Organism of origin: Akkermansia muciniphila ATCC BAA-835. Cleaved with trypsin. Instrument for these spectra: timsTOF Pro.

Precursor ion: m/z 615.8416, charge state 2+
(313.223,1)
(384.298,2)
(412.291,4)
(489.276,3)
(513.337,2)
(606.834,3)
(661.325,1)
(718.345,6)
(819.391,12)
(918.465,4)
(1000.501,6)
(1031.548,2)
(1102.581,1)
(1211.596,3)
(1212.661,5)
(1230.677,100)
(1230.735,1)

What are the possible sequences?
KALVTGGDSGIGR
Estimated probability: 0.99

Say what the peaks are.
313.22 b(3); 384.30 a(4); 412.29 b(4); 489.28 y(5); 513.34 b(5); 606.83 prec-H2O^2; 661.33 y(7); 718.35 y(8); 819.39 y(9); 918.47 y(10); 1031.55 y(11); 1102.58 y(12); 1230.68 prec

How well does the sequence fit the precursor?
Error -3.4 ppm vs. calculated m/z 615.8437.

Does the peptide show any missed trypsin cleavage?
The enzyme failed to cut after K1, giving a count of 1.